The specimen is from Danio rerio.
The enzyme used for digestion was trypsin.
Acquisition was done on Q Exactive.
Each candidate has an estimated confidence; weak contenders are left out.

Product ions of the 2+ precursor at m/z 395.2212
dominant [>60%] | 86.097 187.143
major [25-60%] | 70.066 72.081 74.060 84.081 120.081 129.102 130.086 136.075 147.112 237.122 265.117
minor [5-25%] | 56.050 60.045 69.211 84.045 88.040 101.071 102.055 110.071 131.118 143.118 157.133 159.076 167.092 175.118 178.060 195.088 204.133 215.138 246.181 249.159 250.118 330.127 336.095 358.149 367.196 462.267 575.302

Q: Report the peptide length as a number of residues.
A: Number of residues: 7.

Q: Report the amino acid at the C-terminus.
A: The residue is lysine (K).

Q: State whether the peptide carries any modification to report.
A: Modifications to report: none.

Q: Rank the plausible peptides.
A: TLEEAVK
Chance of being right: 85%
Runners-up: anything else (15%)

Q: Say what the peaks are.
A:
147.11,y1
246.18,y2
575.30,y5
215.14,b2
129.10,y1-18
130.09,y1-17
74.06,a1
187.14,a2
330.13,int. EEA
72.08,Imm-V
84.05,Imm-E-18
84.08,Imm-K-17
86.10,Imm-L/I
102.06,Imm-E

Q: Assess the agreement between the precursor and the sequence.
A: That is an error of -0.2 ppm, since the calculated m/z is 395.2213.

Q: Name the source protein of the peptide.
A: Transmembrane protein 214 (tmem214, F1QEL0), residues 97 to 103.

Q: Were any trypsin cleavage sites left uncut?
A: Missed sites: 0.

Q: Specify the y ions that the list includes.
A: y1, y2 and y5.